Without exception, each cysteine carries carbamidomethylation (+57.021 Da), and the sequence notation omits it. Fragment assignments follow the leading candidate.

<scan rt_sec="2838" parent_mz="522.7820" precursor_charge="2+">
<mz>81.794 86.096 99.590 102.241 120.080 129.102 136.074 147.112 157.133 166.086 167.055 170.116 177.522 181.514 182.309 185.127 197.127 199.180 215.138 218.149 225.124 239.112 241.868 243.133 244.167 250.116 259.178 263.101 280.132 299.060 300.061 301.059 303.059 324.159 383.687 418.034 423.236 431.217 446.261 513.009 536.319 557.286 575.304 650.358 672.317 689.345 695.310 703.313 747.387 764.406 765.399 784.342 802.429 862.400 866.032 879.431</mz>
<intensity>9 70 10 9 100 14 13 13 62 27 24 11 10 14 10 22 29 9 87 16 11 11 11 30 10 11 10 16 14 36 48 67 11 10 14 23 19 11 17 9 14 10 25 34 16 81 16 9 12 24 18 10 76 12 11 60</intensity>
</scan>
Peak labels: 86.096 imm(L/I); 129.102 y1-18; 147.112 y1; 215.138 a2; 218.149 y2; 225.124 b2-18; 243.133 b2; 446.261 y4; 557.286 y5-18; 575.304 y5; 672.317 y6-17; 689.345 y6; 802.429 y7
Leading candidate: EIINEDIAK
Estimated confidence: very high, 99%
Lower-ranked matches: none in contention
Mods: none
Formula: C45H77N11O17
Precursor error: -0.4 ppm
Share of listed intensity explained: 34%
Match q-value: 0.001
Protein: Protein disulfide-isomerase A6 (PDIA6, Q15084)
Protein's organism: Homo sapiens

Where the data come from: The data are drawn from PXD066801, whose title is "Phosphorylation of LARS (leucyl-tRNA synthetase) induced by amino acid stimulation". In terms of species, the sample is from Homo sapiens. Experimental condition: strain: HEK293T; material: cells; genotype: overexpression of FLAG-tagged LARS; extract: anti-FLAG affinity purification, in-gel digest of LARS band. Proteolysis was carried out with trypsin. Instrument of acquisition: Orbitrap Eclipse.